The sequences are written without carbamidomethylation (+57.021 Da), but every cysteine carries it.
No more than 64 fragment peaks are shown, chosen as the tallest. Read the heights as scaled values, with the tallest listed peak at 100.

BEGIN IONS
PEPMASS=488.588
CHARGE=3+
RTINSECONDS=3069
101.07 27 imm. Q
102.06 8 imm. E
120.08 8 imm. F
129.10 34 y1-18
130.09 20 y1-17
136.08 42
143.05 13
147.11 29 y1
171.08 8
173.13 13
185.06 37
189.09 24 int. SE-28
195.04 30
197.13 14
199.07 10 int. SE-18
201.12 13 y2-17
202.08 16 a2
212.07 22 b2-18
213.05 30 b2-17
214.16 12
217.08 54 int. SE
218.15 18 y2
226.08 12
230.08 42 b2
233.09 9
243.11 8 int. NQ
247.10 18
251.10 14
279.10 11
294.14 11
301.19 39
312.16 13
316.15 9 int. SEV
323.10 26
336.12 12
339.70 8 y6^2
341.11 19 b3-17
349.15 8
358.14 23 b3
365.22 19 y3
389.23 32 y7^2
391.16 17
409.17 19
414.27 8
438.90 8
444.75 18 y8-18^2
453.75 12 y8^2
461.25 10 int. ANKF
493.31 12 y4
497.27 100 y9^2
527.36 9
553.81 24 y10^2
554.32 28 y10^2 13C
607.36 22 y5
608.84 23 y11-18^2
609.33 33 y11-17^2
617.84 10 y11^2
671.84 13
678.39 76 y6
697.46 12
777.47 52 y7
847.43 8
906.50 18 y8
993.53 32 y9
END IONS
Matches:
1. DNQLSEVANKFAK: 0.99
Modifications: none
Calculated mass: 1462.7416 Da
Bond coverage: 11 of 12
Protein match: Nucleolar and coiled-body phosphoprotein 1 (NOLC1, Q14978)
Taxon: Homo sapiens
Observed mass: 1462.742 Da

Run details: Material from Homo sapiens was analysed. Recorded for this sample: extract: whole proteome; method: triplex SILAC (light/medium/heavy), basic reversed-phase fractionation, Q Exactive; silac mix: light DMSO, medium lenalidomide 1 uM, heavy lenalidomide 10 uM; fraction: 05. Digestion protease: trypsin. The peptide ions were fragmented by HCD.